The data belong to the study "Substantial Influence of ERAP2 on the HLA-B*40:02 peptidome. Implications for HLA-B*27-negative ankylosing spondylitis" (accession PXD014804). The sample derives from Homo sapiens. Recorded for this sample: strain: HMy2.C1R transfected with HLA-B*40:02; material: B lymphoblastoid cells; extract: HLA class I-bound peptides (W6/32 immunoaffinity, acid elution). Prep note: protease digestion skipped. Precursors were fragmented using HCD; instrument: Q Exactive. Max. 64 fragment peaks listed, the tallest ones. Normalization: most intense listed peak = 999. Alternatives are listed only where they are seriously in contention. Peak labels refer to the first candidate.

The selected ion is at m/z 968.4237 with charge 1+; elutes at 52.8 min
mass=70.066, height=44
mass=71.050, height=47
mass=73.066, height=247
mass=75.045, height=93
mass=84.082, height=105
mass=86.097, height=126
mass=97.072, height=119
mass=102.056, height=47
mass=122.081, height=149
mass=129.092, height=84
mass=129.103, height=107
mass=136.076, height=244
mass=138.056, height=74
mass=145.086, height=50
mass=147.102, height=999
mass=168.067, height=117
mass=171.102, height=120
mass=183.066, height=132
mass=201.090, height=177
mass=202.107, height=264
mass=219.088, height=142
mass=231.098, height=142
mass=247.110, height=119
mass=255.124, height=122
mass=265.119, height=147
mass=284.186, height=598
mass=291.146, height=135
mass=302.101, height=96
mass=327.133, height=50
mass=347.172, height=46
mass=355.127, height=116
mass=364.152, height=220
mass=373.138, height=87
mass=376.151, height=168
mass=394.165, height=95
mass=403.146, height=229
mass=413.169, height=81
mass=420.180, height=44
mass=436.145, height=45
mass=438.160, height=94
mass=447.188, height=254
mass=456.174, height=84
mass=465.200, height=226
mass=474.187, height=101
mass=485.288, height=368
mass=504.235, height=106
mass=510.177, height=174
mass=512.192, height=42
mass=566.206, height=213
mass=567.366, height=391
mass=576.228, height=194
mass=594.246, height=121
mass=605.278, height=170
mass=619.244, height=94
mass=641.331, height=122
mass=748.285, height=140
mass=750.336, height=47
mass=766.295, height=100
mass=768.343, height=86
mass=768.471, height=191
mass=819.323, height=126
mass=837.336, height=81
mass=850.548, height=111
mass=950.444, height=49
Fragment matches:
ion	m/z
y5	504.235
y6	605.278
y7	768.343
b2	201.090
b3	364.152
b4	465.200
b5	594.246
b7	766.295
b8	837.336
y7-H2O	750.336
b4-H2O	447.188
b5-H2O	576.228
b7-H2O	748.285
b8-H2O	819.323
int EGD	302.101
int EGDA	373.138
int EYT-H2O	376.151
int EYT	394.165
int TEGD	403.146
immonium L/I	86.097
immonium E	102.056
immonium Y	136.076
Rank 1: AEYTEGDAL - very high, 99%
Modifications: none | Error: +3.1 ppm | Intensity explained: 32% | Cleavages seen: 6 of 8 | Taxon: Homo sapiens | Observed mass: 967.416 Da | Residues the ladder does not order: A1-E2, G6-D7